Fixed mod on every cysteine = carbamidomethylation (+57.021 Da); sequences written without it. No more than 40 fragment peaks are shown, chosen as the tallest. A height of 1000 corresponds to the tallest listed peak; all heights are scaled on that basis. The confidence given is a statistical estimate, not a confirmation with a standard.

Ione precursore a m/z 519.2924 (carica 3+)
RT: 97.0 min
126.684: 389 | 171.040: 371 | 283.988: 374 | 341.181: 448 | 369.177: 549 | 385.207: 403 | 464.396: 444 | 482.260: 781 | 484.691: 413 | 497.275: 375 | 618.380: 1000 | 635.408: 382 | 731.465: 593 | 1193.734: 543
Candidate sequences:
- PGDVISQQLASLLSK - good
Elemental formula: C68H118N18O23
Monoisotopic mass: 1554.8617 Da
Precursor mass error: -4.1 ppm
Matched intensity: 53%
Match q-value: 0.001
Protein: Large ribosomal subunit protein uL10 (rpl10p, A0A060HH77)
Taxon: Nitrososphaera viennensis
Measured neutral mass: 1554.855 Da
Fragment assignments:
126.684: 389 <unassigned> | 171.040: 371 <unassigned> | 283.988: 374 <unassigned> | 341.181: 448 <a4> | 369.177: 549 <b4> | 385.207: 403 <int(GDVI)> | 464.396: 444 <unassigned> | 482.260: 781 <b5> | 484.691: 413 <unassigned> | 497.275: 375 <unassigned> | 618.380: 1000 <y6> | 635.408: 382 <unassigned> | 731.465: 593 <y7> | 1193.734: 543 <unassigned>

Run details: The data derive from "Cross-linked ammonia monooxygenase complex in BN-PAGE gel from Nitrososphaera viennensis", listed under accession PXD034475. The analysed material came from Nitrososphaera viennensis EN76. Digestion protease: trypsin. The instrument was Q Exactive HF, and the fragmentation method was HCD.